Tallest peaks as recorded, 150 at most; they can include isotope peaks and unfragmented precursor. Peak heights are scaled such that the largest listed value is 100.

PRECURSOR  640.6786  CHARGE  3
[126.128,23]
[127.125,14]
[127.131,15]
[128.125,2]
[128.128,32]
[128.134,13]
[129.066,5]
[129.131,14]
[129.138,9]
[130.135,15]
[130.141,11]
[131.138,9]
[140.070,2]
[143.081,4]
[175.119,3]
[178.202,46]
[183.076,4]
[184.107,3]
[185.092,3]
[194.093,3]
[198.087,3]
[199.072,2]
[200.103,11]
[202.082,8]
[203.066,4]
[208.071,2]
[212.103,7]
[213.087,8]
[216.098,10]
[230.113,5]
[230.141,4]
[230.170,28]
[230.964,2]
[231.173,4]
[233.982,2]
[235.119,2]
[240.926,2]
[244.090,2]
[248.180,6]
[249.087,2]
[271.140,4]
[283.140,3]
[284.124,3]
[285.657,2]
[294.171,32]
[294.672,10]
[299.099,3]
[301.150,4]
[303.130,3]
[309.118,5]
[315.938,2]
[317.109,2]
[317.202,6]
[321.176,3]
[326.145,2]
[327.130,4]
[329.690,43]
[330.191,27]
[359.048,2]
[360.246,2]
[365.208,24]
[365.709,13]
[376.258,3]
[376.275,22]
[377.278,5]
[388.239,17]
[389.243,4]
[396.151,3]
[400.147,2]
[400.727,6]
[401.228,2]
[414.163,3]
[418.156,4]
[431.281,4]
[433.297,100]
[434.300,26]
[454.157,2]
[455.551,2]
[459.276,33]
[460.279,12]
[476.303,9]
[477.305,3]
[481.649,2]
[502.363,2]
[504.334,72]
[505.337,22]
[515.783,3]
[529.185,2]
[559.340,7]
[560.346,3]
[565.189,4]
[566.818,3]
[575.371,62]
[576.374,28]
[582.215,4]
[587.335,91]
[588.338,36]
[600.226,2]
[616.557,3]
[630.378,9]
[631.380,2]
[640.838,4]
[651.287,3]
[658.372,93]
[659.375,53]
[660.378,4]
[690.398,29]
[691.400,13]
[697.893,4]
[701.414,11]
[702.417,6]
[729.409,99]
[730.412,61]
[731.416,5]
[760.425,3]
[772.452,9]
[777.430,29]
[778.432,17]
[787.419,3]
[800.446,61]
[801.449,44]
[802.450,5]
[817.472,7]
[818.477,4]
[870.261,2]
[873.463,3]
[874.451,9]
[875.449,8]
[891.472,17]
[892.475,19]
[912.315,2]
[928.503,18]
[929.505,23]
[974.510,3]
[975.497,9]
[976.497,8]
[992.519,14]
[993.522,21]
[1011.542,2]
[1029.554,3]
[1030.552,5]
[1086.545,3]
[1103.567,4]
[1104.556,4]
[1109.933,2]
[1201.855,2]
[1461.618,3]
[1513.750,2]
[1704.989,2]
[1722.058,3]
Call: [+229.1629]-SAAQAAAQTNSN[+0.9840]AAGK[+229.1629] - 0.99
Precursor error: +1.3 ppm | Explained intensity: 77% | Bonds covered: 15 of 15 | Source protein: SERPINE1 mRNA-binding protein 1 (Serbp1, Q9CY58) | Position in protein: 53-68 | Protein's organism: Mus musculus | Order taken from the database: none
Peak annotations:
reporter 126.128
reporter 127.125
reporter 127.131
reporter 128.125
reporter 128.128
reporter 128.134
internal AG 129.066
reporter 129.131
reporter 129.138
reporter 130.135
reporter 130.141
reporter 131.138
internal AA 143.081
internal TN-H2O 198.087
internal AQ 200.103
internal NS 202.082
internal SN[+0.9840] 203.066
internal QT-H2O 212.103
internal TN 216.098
internal QT 230.113
whole tag 230.170
whole tag+i 231.173
internal AAQ 271.140
internal AQT-H2O 283.140
internal NSN[+0.9840]-H2O 299.099
internal AQT 301.150
internal TNS 303.130
internal NSN[+0.9840] 317.109
b1 317.202
a2 360.246
y1 376.275
y1+i 377.278
b2 388.239
b2+i 389.243
internal TNSN[+0.9840] 418.156
a3 431.281
y2 433.297
y2+i 434.300
b3 459.276
b3+i 460.279
y3 504.334
y3+i 505.337
a4 559.340
a4+i 560.346
y4 575.371
y4+i 576.374
b4 587.335
b4+i 588.338
a5 630.378
a5+i 631.380
b5 658.372
b5+i 659.375
b5+2i 660.378
y5 690.398
y5+i 691.400
a6 701.414
a6+i 702.417
b6 729.409
b6+i 730.412
b6+2i 731.416
a7 772.452
y6 777.430
y6+i 778.432
b7 800.446
b7+i 801.449
b7+2i 802.450
y7-H2O 873.463
y7-NH3 874.451
y7-NH3+i 875.449
y7 891.472
y7+i 892.475
b8 928.503
y8-H2O 974.510
y8-NH3 975.497
y8-NH3+i 976.497
y8 992.519
b9-H2O 1011.542
b9 1029.554

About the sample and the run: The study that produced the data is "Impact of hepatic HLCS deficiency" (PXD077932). Sample from Mus musculus. Sample conditions: run type: fraction series; material: liver; genotype: Hlcs floxed; time: 24 h fasted; tmt mix: eGFP-injected control and iCre-injected Hlcs liver knockout; fraction: 17. The sample was digested using trypsin. Instrument: Orbitrap Fusion Lumos (fragmentation by HCD).